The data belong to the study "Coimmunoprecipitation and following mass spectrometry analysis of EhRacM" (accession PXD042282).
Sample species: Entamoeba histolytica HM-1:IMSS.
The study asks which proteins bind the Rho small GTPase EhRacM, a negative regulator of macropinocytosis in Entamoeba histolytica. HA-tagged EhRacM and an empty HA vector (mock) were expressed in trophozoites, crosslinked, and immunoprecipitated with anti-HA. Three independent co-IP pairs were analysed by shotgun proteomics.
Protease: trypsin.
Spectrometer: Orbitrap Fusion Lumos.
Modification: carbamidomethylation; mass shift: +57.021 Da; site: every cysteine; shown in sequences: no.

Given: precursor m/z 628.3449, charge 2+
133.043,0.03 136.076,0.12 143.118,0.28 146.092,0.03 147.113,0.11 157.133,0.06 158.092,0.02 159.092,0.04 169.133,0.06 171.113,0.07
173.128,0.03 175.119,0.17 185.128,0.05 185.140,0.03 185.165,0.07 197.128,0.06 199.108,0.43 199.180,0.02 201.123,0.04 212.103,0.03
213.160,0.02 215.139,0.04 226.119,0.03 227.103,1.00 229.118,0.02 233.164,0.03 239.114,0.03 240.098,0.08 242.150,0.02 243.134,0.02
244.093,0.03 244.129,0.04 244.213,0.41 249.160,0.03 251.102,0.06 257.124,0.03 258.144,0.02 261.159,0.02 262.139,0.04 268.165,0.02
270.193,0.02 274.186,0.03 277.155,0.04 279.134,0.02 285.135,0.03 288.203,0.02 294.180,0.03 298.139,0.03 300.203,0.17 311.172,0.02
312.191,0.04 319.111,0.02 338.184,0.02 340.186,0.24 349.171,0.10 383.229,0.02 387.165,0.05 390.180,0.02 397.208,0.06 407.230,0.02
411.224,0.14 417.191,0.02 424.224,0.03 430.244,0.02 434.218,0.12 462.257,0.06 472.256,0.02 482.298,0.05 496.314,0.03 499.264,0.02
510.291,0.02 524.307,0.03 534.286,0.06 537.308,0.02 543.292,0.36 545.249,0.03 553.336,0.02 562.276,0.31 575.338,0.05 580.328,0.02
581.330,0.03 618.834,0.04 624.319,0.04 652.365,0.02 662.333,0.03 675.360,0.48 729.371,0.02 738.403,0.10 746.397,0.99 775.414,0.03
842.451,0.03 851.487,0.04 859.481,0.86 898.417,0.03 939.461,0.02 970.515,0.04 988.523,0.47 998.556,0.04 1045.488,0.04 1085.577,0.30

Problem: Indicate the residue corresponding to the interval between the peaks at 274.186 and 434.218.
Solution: The gap equals 160.032 and corresponds to cysteine (C) with carbamidomethylation, which has a residue mass of 160.031.

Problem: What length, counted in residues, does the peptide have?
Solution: Residues: 11.

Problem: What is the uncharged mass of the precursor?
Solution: Neutral mass: 1254.675 Da; formula: (m/z − 1.00728) × 2.

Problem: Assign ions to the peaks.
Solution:
175.119,y1 +R
274.186,y2 +V
434.218,y3 +C
562.276,y4 +Q
675.360,y5 +L
338.184,y5²⁺
746.397,y6 +A
859.481,y7 +I
430.244,y7²⁺
988.523,y8 +E
1085.577,y9 +P
543.292,y9²⁺
171.113,b2 +GL
268.165,b3 +P
397.208,b4 +E
510.291,b5 +I
581.330,b6 +A
158.092,y1-NH3
417.191,y3-NH3
545.249,y4-NH3
729.371,y6-NH3
842.451,y7-NH3
970.515,y8-H2O
534.286,y9-H2O²⁺
143.118,a2
482.298,a5
553.336,a6
157.133,internal IA-CO
185.128,internal IA
199.108,internal PE-CO
215.139,internal EI-CO
227.103,internal PE
242.150,internal LQ
243.134,internal EI
340.186,internal LPE
411.224,internal PEIA
524.307,internal PEIAL
652.365,internal PEIALQ
133.043,imm(C(cam))

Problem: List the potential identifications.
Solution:
- GLPEIALQCVR - near certain, 99%

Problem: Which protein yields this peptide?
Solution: Coatomer alpha subunit, putative (EHI_088090, A0A8U0WPY0), residues 613 to 623.

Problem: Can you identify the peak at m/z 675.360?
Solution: The signal at m/z 675.360 corresponds to y5, namely the last 5 residues (LQCVR), charge 1+.

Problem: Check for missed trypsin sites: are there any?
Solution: Zero missed sites.

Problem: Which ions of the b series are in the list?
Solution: b2, b3, b4, b5 and b6.